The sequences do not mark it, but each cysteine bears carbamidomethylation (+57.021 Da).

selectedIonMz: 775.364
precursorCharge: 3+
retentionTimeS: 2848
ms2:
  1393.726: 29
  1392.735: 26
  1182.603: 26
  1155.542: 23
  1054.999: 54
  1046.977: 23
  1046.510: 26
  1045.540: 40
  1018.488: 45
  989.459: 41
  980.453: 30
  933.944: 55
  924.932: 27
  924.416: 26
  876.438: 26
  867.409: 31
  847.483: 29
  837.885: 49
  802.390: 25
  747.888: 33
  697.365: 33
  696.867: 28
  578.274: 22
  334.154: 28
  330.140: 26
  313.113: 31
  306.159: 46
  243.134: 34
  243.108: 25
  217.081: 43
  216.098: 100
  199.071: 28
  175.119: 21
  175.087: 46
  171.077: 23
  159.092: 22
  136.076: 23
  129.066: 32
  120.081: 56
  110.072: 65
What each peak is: 1045.540 (y10), 1182.603 (y11), 1392.735 (y13), 696.867 (y13^2+), 876.438 (y16^2+), 933.944 (y17^2+), 1054.999 (y19^2+), 216.098 (b2), 330.140 (b3), 243.134 (y2-H2O), 924.932 (y17-H2O^2+), 989.459 (y18-NH3^2+), 199.071 (b2-NH3), 313.113 (b3-NH3), 980.453 (b18-NH3^2+), 217.081 (internal-SE), 243.108 (internal-NQ), 110.072 (imm(H)), 120.081 (imm(F)), 697.365 (y13^2+ iso1), 1393.726 (y13 iso1)
Interpretation: TNNQDEETPLHTAAHFGLSEL (confidence 0.90)
Calculated mass: 2323.0717 Da; Explained intensity: 59%; Taxon: Homo sapiens; Precursor neutral mass: 2323.070 Da; Order not shown by the fragments: T1-N2, E6-T8, P9-L10, T12-L21

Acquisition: The sample is from Homo sapiens. Precursors were fragmented using HCD.